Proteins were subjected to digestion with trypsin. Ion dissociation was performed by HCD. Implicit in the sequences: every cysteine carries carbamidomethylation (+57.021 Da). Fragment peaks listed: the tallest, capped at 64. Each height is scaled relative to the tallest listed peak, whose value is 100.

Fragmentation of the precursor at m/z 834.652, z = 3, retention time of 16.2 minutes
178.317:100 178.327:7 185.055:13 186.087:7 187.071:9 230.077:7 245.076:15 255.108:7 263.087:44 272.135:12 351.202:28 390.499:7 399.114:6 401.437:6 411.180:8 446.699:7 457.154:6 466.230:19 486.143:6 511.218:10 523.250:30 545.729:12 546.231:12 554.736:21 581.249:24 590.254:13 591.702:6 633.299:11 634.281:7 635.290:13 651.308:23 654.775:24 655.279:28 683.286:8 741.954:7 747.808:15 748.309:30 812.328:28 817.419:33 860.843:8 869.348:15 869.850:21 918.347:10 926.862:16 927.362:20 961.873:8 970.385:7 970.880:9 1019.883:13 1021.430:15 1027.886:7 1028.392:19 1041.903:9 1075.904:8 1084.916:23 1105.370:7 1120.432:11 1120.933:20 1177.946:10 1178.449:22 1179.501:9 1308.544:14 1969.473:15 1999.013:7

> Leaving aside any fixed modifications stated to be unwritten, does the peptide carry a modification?
No.

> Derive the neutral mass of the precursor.
(m/z − 1.00728) × 3 = 2500.934 Da.

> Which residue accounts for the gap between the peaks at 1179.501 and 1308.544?
The peaks are 129.043 apart, matching glutamate (E) with residue mass 129.043.

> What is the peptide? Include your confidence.
DRPEHEGAESAEGEENDSDNADE
P(correct): 99%

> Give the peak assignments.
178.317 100 unassigned
178.327 7 unassigned
185.055 13 unassigned
186.087 7 NA internal
187.071 9 EG internal
230.077 7 ND internal
245.076 15 y2-H2O
255.108 7 b2-NH3
263.087 44 y2
272.135 12 b2
351.202 28 unassigned
390.499 7 unassigned
399.114 6 unassigned
401.437 6 unassigned
411.180 8 b7^2+
446.699 7 b8^2+
457.154 6 unassigned
466.230 19 unassigned
486.143 6 unassigned
511.218 10 b9^2+
523.250 30 unassigned
545.729 12 b10-H2O^2+
546.231 12 b10-H2O^2+ isotope
554.736 21 b10^2+
581.249 24 b11-H2O^2+
590.254 13 b11^2+
591.702 6 unassigned
633.299 11 unassigned
634.281 7 unassigned
635.290 13 b5
651.308 23 unassigned
654.775 24 b12^2+
655.279 28 b12^2+ isotope
683.286 8 b13^2+
741.954 7 unassigned
747.808 15 b14^2+
748.309 30 unassigned
812.328 28 b15^2+
817.419 33 unassigned
860.843 8 b16-NH3^2+
869.348 15 b16^2+
869.850 21 b16^2+ isotope
918.347 10 b17-NH3^2+
926.862 16 b17^2+
927.362 20 b17^2+ isotope
961.873 8 b18-NH3^2+
970.385 7 b18^2+
970.880 9 b18^2+ isotope
1019.883 13 unassigned
1021.430 15 b9
1027.886 7 b19^2+
1028.392 19 unassigned
1041.903 9 unassigned
1075.904 8 b20-H2O^2+
1084.916 23 b20^2+
1105.370 7 unassigned
1120.432 11 b21^2+
1120.933 20 b21^2+ isotope
1177.946 10 b22^2+
1178.449 22 b22^2+ isotope
1179.501 9 b11
1308.544 14 b12
1969.473 15 unassigned
1999.013 7 unassigned

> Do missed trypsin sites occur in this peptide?
Zero.

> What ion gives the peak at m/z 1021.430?
Peak at m/z 1021.430, assigned b9: the first 9 residues (DRPEHEGAE), charge 1+.

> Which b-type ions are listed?
b2, b5, b7, b8, b9, b10, b11, b12, b13, b14, b15, b16, b17, b18, b19, b20, b21 and b22.